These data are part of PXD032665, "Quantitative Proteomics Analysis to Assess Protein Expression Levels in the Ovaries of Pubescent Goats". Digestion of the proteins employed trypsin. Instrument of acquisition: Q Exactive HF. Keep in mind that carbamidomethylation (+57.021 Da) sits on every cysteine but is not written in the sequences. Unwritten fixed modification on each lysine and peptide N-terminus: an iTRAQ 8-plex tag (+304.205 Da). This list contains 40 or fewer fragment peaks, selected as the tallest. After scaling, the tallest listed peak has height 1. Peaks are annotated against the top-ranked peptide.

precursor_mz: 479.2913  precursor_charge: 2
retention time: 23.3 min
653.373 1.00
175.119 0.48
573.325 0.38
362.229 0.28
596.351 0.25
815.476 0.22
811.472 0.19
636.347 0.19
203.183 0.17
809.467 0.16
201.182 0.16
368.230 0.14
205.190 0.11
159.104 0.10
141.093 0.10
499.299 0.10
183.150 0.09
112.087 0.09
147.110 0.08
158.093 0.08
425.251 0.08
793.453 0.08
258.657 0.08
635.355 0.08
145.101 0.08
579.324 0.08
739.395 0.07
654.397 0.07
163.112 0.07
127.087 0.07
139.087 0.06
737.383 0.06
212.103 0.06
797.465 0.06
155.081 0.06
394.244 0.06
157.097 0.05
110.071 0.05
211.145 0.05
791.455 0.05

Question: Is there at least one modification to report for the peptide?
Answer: No, none to report.

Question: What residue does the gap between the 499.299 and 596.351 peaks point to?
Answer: The interval measures 97.052 and matches proline (P), residue mass 97.053.

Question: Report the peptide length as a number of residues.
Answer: The peptide has 7 residues.

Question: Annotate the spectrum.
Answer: y(1) at 175.119 | y(5) at 499.299 | y(6) at 596.351 | b(1) at 362.229 | b(4) at 573.325 | y(1)-17 at 158.093 | y(3)-17 at 368.230 | y(4)-17 at 425.251 | y(6)-17 at 579.324 | PGG internal at 212.103 | imm. R-17 at 112.087

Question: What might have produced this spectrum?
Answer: GPGGPLR - 0.90

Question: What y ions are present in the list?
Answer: y1, y5 and y6.